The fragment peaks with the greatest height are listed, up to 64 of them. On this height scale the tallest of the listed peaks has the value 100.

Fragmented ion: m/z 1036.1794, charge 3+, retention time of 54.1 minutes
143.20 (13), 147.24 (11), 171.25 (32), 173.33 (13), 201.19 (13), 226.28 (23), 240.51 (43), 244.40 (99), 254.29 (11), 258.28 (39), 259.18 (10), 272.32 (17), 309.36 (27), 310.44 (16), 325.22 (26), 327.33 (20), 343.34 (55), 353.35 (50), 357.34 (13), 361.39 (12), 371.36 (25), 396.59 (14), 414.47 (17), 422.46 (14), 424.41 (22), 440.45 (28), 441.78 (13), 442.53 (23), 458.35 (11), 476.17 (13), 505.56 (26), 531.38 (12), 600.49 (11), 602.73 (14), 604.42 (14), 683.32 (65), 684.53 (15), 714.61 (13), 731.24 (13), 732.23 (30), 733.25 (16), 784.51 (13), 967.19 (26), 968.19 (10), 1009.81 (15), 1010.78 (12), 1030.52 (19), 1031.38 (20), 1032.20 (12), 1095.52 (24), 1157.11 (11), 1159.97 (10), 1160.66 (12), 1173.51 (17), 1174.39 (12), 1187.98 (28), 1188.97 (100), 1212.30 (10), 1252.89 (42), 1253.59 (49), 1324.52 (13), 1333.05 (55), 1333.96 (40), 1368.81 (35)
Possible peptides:
- VASLAC(cam)EGEQQ(deam)PDTRPEDLPGATPQTLPK [doubtful, 35%]
- VASLAC(cam)EGEQQPDTRPEDLPGATPQTLPK selected as M+1 [doubtful, 25%]
- VASLAC(cam)EGEQ(deam)QPDTRPEDLPGATPQTLPK [doubtful, 25%]
From protein: Protein piccolo (Pclo, Q9QYX7); Residues: 1217-1245; Taxon: Mus musculus; Observed mass: 3105.516 Da
Assignments, taking the likeliest candidate: 147.24 = y(1) | 244.40 = y(2) | 357.34 = y(3) | 458.35 = y(4) | 683.32 = y(6) | 784.51 = y(7) | 1009.81 = y(10) | 505.56 = y(10)²⁺ | 967.19 = y(18)²⁺ | 1095.52 = y(20)²⁺ | 1188.97 = y(22)²⁺ | 1333.05 = y(24)²⁺ | 1368.81 = y(25)²⁺ | 171.25 = b(2) | 258.28 = b(3) | 371.36 = b(4) | 442.53 = b(5) | 226.28 = y(2)-H2O | 440.45 = y(4)-H2O | 353.35 = b(4)-H2O | 424.41 = b(5)-H2O | 143.20 = a(2) | 1253.59 = y(23)²⁺ or b(12)-H2O | 1030.52 = precursor-H2O³⁺ | 1010.78 = y(10) iso1

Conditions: Sample origin: Mus musculus. Experimental condition: material: retina; genotype: RhoP23H/WT heterozygous; health: retinitis pigmentosa model (autosomal dominant). The digestion used trypsin. Measured on Orbitrap Fusion Lumos (HCD). Fragments were measured at unit resolution, so match them within 0.5 m/z.